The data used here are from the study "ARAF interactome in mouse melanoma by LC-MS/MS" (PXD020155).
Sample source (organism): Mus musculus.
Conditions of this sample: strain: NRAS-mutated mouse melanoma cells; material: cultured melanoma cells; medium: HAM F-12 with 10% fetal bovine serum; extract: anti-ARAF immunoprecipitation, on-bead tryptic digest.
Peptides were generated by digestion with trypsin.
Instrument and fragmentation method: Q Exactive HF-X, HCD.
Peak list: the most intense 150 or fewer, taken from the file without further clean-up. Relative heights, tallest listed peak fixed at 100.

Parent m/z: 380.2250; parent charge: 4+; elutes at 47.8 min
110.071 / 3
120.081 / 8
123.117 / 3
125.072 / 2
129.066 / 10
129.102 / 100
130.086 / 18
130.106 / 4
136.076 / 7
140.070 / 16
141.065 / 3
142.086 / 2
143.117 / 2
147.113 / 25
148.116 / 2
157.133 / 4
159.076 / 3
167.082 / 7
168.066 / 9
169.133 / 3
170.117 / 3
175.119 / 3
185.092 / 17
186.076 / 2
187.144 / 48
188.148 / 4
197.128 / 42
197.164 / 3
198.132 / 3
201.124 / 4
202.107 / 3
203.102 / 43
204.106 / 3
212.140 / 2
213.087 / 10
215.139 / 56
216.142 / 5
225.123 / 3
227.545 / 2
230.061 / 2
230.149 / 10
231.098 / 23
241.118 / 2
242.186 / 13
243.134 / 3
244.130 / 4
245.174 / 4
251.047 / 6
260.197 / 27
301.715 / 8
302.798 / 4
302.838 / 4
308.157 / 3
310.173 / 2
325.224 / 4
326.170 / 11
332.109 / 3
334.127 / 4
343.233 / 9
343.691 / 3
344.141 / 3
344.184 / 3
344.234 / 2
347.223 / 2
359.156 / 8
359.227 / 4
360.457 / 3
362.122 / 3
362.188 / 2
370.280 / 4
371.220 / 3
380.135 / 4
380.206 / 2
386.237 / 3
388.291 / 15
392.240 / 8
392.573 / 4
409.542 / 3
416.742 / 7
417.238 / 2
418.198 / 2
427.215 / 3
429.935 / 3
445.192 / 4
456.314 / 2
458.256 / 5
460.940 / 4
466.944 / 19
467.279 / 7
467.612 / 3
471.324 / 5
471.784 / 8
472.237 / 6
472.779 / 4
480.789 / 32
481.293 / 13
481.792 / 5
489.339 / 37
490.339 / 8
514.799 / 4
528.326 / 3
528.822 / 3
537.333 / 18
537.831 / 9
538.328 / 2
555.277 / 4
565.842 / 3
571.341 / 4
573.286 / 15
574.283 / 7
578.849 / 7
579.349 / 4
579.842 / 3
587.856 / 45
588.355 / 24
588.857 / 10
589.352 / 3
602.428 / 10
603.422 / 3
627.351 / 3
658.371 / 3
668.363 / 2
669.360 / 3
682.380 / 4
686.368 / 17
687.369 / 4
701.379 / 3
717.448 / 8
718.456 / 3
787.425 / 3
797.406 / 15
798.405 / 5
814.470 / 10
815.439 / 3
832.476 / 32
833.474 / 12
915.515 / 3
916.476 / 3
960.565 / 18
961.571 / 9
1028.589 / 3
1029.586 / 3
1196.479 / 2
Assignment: TEITLKDDLTKLK, 99%
Modifications: none
Marked peaks: 129.102 -> y1-H2O | 130.086 -> y1-NH3 | 130.106 -> y1-H2O 13C | 147.113 -> y1 | 148.116 -> y1 13C | 187.144 -> int IT-CO | 188.148 -> int IT-CO 13C | 197.128 -> int IT-H2O | 198.132 -> int IT-H2O 13C | 203.102 -> a2 | 204.106 -> a2 13C | 212.140 -> int TK-H2O | 213.087 -> b2-H2O | 215.139 -> int IT | 216.142 -> int IT 13C | 225.123 -> int EI-H2O | 230.149 -> int TK | 231.098 -> b2 | 242.186 -> y2-H2O | 243.134 -> int EI | 244.130 -> int KD | 245.174 -> y4++ | 260.197 -> y2 | 301.715 -> y5++ | 325.224 -> int TLK-H2O | 326.170 -> b3-H2O | 343.233 -> int TLK | 344.184 -> b3 | 359.156 -> int KDD | 359.227 -> y6++ | 370.280 -> y3-H2O | 388.291 -> y3 | 392.240 -> y10+++ | 392.573 -> y10+++ 13C | 416.742 -> y7++ | 427.215 -> b4-H2O | 429.935 -> y11+++ | 445.192 -> int DDLT | 456.314 -> int ITLK | 471.324 -> y4-H2O | 471.784 -> y8-H2O++ | 472.237 -> int LKDD | 480.789 -> y8++ | 481.293 -> y8++ 13C | 481.792 -> y8++ 13C2 | 489.339 -> y4 | 490.339 -> y4 13C | 528.326 -> y9-H2O++ | 537.333 -> y9++ | 537.831 -> y9++ 13C | 538.328 -> y9++ 13C2 | 578.849 -> y10-H2O++ | 579.349 -> y10-H2O++ 13C | 587.856 -> y10++ | 588.355 -> y10++ 13C | 588.857 -> y10++ 13C2 | 602.428 -> y5 | 717.448 -> y6 | 718.456 -> y6 13C | 814.470 -> y7-H2O | 832.476 -> y7 | 833.474 -> y7 13C | 960.565 -> y8 | 961.571 -> y8 13C